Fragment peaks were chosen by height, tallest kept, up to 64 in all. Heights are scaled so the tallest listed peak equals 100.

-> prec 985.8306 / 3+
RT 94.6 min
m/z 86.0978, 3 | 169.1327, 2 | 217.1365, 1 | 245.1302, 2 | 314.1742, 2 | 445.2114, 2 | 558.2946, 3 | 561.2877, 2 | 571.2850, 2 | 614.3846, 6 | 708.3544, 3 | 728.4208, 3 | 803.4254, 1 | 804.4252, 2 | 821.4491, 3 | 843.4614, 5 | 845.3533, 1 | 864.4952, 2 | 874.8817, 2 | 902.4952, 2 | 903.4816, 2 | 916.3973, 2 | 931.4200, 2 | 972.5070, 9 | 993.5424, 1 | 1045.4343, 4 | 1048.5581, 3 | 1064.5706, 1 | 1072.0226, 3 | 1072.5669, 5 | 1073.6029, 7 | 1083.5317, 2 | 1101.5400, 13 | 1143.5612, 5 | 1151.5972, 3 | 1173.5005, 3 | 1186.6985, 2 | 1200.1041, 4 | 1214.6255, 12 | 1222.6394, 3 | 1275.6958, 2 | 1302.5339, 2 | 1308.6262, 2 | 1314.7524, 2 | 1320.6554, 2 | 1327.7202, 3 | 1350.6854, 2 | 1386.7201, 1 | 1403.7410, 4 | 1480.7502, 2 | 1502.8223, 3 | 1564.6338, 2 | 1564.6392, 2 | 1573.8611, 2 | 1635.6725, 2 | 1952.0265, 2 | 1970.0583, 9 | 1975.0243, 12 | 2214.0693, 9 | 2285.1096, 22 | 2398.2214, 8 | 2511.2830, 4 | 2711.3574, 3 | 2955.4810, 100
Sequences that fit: {"LMAELLAAYNEKEEQASAEALRTFEK": 0.98}
PTMs: none
Elemental formula: C129H207N33O44S
Monoisotopic mass: 2954.4695 Da
Mass error: +0.1 ppm
Intensity explained: 53%
Cleavages seen: 13 of 25
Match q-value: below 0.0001
Order taken from the database: L1-M2, Y9-E14, A20-K26
Fragment matches:
- y7, 864.50
- y8, 993.54
- y9, 1064.57
- y10, 1151.60
- y11, 1222.64
- y12, 1350.69
- y18++, 1072.02
- y19, 2214.07
- y20, 2285.11
- y21, 2398.22
- y22, 2511.28
- y23++, 1320.66
- y24, 2711.36
- b2, 245.13
- b4, 445.21
- b5, 558.29
- b10-H2O, 1072.57
- a2, 217.14
- p, 2955.48
- immonium L/I, 86.10

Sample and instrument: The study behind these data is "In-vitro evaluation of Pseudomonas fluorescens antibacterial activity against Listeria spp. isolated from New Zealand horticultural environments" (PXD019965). The sample was obtained from Pseudomonas fluorescens. The sample: material: cells; medium: BHI broth; time: 24 h growth; extract: whole-cell lysate, tryptic digest. Digestion enzyme: trypsin. Data were collected on TripleTOF 6600.